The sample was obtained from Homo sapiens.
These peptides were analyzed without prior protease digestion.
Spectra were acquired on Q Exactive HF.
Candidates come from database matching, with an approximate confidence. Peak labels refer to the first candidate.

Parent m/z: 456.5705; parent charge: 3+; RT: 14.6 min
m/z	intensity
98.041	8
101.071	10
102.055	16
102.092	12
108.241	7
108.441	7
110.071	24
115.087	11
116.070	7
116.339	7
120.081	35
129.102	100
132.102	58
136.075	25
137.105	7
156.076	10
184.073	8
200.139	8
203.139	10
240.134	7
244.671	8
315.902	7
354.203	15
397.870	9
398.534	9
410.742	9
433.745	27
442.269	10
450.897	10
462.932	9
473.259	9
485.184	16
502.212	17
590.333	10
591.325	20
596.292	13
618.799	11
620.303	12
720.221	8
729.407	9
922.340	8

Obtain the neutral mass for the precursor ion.
Applying (m/z − 1.00728) × 3 yields 1366.690 Da.

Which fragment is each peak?
132.102 y1, 120.081 imm F, 433.745 y7 2+, 591.325 y5, 502.212 b4, 102.055 imm E, 485.184 b4-NH3, 620.303 y10 2+, 618.799 b10 2+, 450.897 parent-NH3 3+, 203.139 y2, 240.134 b2-H2O

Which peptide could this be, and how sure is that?
KEEDFKRMTAL [near certain]

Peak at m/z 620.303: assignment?
m/z 620.303, ion y10 2+, the last 10 residues (EEDFKRMTAL), charge 2+.